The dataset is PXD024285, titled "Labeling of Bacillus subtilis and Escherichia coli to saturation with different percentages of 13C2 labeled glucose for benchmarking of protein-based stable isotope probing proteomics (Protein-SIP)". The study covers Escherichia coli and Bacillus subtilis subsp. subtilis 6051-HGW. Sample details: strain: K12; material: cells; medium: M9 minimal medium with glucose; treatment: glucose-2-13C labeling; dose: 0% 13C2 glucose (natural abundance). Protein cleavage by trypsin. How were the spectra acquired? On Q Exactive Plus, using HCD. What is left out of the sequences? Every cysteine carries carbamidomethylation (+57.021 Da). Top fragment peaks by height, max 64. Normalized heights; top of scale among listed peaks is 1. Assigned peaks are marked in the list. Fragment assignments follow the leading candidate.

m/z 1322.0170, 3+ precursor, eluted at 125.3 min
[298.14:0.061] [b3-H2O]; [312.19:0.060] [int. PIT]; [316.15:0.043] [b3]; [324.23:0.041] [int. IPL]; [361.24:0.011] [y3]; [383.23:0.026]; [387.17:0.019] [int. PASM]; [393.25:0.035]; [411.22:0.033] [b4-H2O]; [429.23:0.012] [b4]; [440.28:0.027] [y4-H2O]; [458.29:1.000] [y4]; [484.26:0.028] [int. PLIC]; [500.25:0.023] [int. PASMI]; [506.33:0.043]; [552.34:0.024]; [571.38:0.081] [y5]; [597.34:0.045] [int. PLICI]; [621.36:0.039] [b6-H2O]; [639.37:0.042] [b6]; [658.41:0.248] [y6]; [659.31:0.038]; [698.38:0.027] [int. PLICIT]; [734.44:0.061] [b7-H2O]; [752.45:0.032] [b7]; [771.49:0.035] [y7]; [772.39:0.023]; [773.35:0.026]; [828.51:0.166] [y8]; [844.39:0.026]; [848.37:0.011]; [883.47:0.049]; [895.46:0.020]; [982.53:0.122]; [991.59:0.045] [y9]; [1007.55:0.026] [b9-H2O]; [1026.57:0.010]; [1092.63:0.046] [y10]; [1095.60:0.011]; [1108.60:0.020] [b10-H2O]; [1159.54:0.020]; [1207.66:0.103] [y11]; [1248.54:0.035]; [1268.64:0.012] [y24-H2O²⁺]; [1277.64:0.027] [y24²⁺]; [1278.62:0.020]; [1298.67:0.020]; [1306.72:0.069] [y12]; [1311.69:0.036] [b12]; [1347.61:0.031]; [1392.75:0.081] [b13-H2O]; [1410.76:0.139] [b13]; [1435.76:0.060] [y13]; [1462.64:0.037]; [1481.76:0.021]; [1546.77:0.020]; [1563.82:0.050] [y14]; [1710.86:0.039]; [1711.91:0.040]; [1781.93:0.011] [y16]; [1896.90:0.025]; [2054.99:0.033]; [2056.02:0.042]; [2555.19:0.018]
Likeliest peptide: LDSIPLICITGQVPASMIGTDAFQEVDTYGISIPITK
Confidence: 0.99
Close rivals: n/a
PTMs: only the fixed ones
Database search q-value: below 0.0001
From protein: Acetolactate synthase isozyme 1 large subunit (ilvB, P08142)
Location: 100-136
Organism: Escherichia coli
Order taken from the database: L1-S3, P5-L6, C8-Q12, P14-D21, A22-F23, I35-K37